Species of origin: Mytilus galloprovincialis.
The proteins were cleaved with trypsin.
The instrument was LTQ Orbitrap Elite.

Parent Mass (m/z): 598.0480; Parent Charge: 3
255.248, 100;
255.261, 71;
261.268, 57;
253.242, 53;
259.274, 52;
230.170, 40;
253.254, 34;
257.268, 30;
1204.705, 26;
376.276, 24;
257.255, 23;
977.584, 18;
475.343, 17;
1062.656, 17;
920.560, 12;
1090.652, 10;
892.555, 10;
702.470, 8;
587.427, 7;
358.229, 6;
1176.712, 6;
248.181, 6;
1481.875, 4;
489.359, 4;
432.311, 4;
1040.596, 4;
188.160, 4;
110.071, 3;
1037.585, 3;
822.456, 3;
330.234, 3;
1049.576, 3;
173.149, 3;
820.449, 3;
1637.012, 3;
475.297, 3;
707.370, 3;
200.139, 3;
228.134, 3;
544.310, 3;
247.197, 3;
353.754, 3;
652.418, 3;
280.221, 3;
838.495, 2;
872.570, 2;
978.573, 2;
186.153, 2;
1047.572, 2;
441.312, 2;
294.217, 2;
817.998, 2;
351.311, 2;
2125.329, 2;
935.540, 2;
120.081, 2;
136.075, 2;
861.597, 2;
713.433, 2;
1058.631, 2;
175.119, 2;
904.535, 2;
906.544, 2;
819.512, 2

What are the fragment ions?
120.08 [immonium F], 230.17 [cleaved tag], 294.22 [b1++], 376.28 [y1], 475.34 [y2], 587.43 [b1], 702.47 [y4], 872.57 [y6], 920.56 [b4], 977.58 [b5], 1058.63 [y8], 1176.71 [a7], 1204.71 [b7]

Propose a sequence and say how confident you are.
[TMT6plex]-K[TMT6plex]FGEGINIVK[TMT6plex], confident